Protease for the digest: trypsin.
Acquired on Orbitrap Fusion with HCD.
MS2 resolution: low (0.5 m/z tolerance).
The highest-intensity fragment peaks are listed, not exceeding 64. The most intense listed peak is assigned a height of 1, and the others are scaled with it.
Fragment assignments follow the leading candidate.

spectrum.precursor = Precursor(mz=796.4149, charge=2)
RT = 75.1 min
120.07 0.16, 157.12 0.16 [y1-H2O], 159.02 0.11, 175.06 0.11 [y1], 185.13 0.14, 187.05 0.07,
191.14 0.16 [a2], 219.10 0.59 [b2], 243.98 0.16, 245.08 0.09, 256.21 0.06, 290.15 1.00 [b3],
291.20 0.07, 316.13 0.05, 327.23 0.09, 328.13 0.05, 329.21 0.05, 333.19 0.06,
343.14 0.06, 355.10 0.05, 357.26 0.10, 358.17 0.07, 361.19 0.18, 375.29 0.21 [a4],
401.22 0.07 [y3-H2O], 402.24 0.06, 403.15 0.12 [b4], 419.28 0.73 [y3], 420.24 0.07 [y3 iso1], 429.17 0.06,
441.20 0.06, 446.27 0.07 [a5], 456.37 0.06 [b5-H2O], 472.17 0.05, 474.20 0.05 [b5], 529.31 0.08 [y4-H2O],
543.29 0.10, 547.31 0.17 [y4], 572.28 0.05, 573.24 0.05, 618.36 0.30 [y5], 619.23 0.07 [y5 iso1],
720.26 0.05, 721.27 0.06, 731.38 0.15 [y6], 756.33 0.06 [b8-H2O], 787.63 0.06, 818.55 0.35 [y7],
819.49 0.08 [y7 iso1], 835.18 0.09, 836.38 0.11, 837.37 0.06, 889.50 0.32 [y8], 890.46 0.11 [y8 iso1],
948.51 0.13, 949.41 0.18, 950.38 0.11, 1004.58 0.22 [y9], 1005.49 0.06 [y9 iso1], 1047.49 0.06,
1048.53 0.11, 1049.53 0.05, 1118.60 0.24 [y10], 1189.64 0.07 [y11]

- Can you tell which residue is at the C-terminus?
  Arginine, written R.

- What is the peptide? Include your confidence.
  FAAIANDASLAQPFR
Posterior probability: 99%

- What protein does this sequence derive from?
  Tetratricopeptide repeat protein (N4G62_01410, A0ABU5LL75, Sphingomonas sanguinis), residues 111 to 125.

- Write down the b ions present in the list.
  b2, b3, b4 and b5.

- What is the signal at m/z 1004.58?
  Ion: y9. m/z: 1004.58. Corresponds to the last 9 residues (DASLAQPFR), charge 1+.